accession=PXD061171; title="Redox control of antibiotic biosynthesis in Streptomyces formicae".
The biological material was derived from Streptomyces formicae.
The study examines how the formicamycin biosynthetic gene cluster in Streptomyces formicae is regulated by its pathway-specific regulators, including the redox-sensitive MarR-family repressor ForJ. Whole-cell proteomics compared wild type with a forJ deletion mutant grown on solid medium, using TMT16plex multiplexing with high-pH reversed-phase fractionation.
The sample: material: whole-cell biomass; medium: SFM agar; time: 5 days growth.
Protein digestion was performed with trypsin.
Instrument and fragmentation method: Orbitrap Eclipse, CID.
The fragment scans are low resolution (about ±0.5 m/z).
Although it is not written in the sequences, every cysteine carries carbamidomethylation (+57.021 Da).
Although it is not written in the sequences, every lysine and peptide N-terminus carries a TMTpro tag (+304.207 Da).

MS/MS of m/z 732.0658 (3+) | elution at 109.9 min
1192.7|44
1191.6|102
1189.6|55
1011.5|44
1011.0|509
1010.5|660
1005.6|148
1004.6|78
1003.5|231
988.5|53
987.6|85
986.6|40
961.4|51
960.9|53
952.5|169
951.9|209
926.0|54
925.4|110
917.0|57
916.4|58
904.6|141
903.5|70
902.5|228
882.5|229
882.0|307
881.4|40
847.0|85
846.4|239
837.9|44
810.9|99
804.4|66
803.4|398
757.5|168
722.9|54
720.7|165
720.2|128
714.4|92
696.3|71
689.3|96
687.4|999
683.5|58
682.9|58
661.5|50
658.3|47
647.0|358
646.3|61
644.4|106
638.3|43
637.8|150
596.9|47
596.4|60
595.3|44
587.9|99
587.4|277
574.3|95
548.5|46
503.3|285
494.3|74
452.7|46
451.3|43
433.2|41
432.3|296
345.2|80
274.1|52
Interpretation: PLEIFTWTVNDAASAVR
How sure: 0.99
PTMs: only the fixed ones; Chemical formula: C94[13C]7H157N23[15N]2O29; Calculated mass: 2193.1755 Da; Precursor error: +0.1 ppm
Identified fragments:
274.1 → y(2)
345.2 → y(3)
432.3 → y(4)
433.2 → y(4) 13C
503.3 → y(5)
574.3 → y(6)
595.3 → y(11)^2
644.4 → b(3)
647.0 → b(8)^2
687.4 → b(9)-H2O^2
689.3 → y(7)
757.5 → b(4)
803.4 → y(8)
804.4 → y(8) 13C
810.9 → b(11)^2
846.4 → b(12)^2
882.0 → b(13)^2
902.5 → y(9)
903.5 → y(9) 13C
904.6 → b(5)
925.4 → b(14)^2
951.9 → b(15)-H2O^2
960.9 → b(15)^2
987.6 → b(6)-H2O
988.5 → b(6)-H2O 13C
1003.5 → y(10)
1004.6 → y(10) 13C
1005.6 → b(6)
1010.5 → b(16)^2
1189.6 → y(11)
1191.6 → b(7)
1192.7 → b(7) 13C